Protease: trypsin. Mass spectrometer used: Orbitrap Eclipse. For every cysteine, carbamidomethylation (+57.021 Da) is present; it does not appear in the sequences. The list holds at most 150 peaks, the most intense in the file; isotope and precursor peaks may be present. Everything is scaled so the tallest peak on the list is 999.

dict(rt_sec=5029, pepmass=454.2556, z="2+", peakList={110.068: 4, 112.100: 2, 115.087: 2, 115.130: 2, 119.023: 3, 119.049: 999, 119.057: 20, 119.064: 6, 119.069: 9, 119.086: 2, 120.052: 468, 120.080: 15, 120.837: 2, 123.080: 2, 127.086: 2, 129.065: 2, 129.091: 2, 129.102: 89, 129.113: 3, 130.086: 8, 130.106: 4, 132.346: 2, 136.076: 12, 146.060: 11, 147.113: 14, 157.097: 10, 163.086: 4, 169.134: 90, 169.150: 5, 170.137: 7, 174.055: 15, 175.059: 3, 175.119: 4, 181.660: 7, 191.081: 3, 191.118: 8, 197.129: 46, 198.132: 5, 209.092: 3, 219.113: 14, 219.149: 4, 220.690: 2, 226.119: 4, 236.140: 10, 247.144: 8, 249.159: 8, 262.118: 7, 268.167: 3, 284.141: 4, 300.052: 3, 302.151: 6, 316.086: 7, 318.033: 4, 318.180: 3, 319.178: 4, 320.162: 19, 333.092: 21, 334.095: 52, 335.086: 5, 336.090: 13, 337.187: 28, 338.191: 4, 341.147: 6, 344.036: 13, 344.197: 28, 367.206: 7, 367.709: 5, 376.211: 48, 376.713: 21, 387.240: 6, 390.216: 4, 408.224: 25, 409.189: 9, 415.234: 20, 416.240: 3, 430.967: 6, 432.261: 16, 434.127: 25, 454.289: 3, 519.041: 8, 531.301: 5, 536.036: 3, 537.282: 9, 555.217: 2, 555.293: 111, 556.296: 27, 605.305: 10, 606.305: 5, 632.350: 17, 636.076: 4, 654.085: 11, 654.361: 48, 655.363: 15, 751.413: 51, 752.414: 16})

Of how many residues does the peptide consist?
Residue count: 8.

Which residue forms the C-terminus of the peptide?
K = lysine.

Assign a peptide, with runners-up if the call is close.
GVPVFAW(+3.99)K
ID confidence: 0.90
Runners-up: n/a

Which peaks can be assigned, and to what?
| m/z | ion |
|---|---|
| 120.080 | Imm-F |
| 129.102 | a2 |
| 130.086 | y1-NH3 |
| 130.106 | a2 isotope |
| 147.113 | y1 |
| 157.097 | b2 |
| 236.140 | b3-H2O |
| 318.180 | int VFA |
| 319.178 | y2-H2O |
| 320.162 | y2-NH3 |
| 337.187 | y2 |
| 338.191 | y2 isotope |
| 344.197 | int PVF |
| 376.211 | y6²⁺ |
| 376.713 | y6²⁺ isotope |
| 390.216 | y3-H2O |
| 408.224 | y3 |
| 409.189 | int FAW(+3.99) |
| 415.234 | int PVFA |
| 416.240 | int PVFA isotope |
| 537.282 | y4-H2O |
| 555.293 | y4 |
| 556.296 | y4 isotope |
| 605.305 | int PVFAW(+3.99) |
| 606.305 | int PVFAW(+3.99) isotope |
| 654.361 | y5 |
| 655.363 | y5 isotope |
| 751.413 | y6 |
| 752.414 | y6 isotope |

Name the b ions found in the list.
b2.

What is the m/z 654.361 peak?
The identity of the m/z 654.361 peak is y5: the last 5 residues (VFAWK), charge 1+.

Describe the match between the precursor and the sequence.
The error is +0.3 ppm, given a calculated m/z of 454.2554.

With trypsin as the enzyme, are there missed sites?
Zero missed sites.